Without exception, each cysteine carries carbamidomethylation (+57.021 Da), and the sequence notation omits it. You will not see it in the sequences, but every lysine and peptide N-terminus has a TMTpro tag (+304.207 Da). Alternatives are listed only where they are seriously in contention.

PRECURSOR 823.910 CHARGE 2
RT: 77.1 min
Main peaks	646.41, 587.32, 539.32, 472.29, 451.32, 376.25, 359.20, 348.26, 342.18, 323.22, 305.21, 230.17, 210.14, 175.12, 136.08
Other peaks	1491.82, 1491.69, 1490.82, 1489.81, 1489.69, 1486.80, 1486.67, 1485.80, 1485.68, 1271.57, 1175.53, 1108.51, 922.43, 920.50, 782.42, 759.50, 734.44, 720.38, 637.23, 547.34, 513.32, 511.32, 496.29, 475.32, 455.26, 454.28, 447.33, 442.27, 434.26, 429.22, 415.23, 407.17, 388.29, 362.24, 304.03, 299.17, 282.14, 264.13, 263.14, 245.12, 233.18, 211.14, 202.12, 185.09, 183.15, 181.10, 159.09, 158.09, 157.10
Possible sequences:
1) AYWGYDDLPSR	confident, 99%
Modified residues: only the fixed ones
Explained intensity: 62%
Bonds covered: 8 of 10
Measured neutral mass: 1645.805 Da
Specificity: one end was not made by the enzyme
Peak identities: Y immonium = 136.08, PS-CO internal = 157.10, y1-NH3+ = 158.09, W immonium = 159.09, y1+ = 175.12, LP-CO internal = 183.15, PS internal = 185.09, LP internal = 211.14, y2-NH3+ = 245.12, whole tag = 305.21, y3-NH3+ = 342.18, a1+ = 348.26, y3+ = 359.20, b1+ = 376.25, YWG internal = 407.17, y4-H2O+ = 454.28, y4-NH3+ = 455.26, y4+ = 472.29, a2+ = 511.32, b2+ = 539.32, y5+ = 587.32, b4+ = 782.42, y8+ = 922.43, y9+ = 1108.51, b7+ = 1175.53, y10+ = 1271.57

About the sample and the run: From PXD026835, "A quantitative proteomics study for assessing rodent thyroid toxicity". The sample was prepared from Rattus norvegicus. Sample conditions: strain: Wistar (RjHan:WI), male; material: liver; fraction: 1. Proteins were digested with trypsin. Spectra were acquired by HCD fragmentation; the instrument was Q Exactive HF.